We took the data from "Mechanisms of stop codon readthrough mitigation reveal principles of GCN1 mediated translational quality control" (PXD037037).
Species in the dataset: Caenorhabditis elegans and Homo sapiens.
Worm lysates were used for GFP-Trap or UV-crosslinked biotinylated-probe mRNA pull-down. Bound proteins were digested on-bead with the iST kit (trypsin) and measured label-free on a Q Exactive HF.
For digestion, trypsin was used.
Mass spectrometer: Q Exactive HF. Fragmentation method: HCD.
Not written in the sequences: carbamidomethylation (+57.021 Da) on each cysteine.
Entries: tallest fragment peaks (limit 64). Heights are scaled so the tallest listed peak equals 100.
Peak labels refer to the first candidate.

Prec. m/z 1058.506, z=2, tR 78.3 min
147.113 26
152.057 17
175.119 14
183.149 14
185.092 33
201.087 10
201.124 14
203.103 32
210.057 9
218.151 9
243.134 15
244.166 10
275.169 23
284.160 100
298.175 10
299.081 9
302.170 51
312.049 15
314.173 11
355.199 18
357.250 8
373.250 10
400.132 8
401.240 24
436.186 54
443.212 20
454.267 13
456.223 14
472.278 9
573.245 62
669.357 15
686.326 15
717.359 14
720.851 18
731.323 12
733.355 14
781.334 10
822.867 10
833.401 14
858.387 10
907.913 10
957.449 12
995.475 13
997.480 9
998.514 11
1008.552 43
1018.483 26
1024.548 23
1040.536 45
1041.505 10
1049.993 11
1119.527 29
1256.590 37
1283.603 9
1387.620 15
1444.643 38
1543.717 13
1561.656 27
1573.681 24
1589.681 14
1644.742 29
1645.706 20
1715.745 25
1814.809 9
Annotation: none made
Peptide call: unassigned
Precursor neutral mass: 2114.997 Da